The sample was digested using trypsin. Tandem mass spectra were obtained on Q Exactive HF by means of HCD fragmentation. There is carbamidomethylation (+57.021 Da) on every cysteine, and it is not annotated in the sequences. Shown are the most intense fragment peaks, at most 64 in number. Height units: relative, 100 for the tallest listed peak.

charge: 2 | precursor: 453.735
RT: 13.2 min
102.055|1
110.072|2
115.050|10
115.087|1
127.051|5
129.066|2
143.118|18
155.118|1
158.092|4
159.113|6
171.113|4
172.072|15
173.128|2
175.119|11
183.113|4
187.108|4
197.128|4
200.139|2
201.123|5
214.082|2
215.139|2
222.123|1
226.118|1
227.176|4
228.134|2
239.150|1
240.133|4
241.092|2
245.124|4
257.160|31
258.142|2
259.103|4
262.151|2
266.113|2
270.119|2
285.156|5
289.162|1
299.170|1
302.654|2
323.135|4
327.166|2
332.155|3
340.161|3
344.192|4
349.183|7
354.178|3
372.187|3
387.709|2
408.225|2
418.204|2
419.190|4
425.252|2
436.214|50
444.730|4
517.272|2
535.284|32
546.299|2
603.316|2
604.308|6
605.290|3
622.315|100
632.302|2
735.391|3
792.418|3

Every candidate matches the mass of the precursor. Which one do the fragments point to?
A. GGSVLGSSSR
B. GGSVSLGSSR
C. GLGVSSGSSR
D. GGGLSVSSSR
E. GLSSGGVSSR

The answer is D, GGGLSVSSSR.

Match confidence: 99%
Annotated peaks:
115.050	b2
143.118	internal-GL-28
158.092	y1-17
159.113	internal-SV-28
171.113	internal-GL
172.072	b3
173.128	internal-LS-28
175.119	y1
183.113	internal-LS-18
187.108	internal-SV
201.123	internal-LS
228.134	internal-GGL
240.133	internal-GLS-18
245.124	y2-17
257.160	a4
258.142	internal-GLS
262.151	y2
285.156	b4
302.654	y6-18^2
332.155	y3-17
344.192	a5
349.183	y3
354.178	b5-18
372.187	b5
387.709	y8-18^2
418.204	y4-18
419.190	y4-17
436.214	y4
444.730	precursor-18^2
517.272	y5-18
535.284	y5
604.308	y6-18
605.290	y6-17
622.315	y6
792.418	y8